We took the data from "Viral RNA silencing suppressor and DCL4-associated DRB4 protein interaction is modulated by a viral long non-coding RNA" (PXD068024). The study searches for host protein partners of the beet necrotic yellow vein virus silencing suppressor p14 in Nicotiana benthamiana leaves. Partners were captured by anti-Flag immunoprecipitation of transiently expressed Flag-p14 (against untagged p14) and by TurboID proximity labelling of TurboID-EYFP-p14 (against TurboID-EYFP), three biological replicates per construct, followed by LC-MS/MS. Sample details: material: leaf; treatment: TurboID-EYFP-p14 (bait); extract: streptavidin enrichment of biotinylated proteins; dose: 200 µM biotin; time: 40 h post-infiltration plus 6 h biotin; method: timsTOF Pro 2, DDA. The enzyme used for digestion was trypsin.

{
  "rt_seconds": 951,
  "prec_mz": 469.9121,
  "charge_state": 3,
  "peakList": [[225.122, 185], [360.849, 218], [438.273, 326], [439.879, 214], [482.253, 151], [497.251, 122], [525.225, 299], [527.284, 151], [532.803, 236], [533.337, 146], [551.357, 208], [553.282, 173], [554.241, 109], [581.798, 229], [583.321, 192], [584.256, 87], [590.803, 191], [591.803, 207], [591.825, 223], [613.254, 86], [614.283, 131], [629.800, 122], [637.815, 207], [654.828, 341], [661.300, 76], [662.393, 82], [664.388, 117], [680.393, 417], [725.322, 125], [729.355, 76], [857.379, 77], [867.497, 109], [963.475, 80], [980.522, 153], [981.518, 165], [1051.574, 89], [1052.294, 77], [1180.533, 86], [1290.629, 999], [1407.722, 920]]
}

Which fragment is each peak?
438.273: y3 | 551.357: y4 | 680.393: y5 | 980.522: y7 | 1051.574: y8 | 590.803: y9 2+ | 654.828: y10 2+ | 857.379: b7 | 662.393: y5-H2O | 482.253: y7-NH3 2+ | 581.798: y9-H2O 2+ | 1290.629: y10-H2O | 525.225: b5-NH3 | 1407.722: p | 981.518: y7 M+1

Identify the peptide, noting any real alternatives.
VQEANWELYKK 99%

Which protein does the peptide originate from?
Flotillin-like (LOC104228112, A0A1U7WFS0, Nicotiana sylvestris), residues 310 to 320; the same sequence is also encoded elsewhere (other genes: 1).

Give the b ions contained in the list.
b7.

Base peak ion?
The signal at m/z 1290.629 is annotated y10-H2O: the last 10 residues (QEANWELYKK), charge 1+ after loss of water.

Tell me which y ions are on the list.
y3, y4, y5, y7, y8, y9 and y10.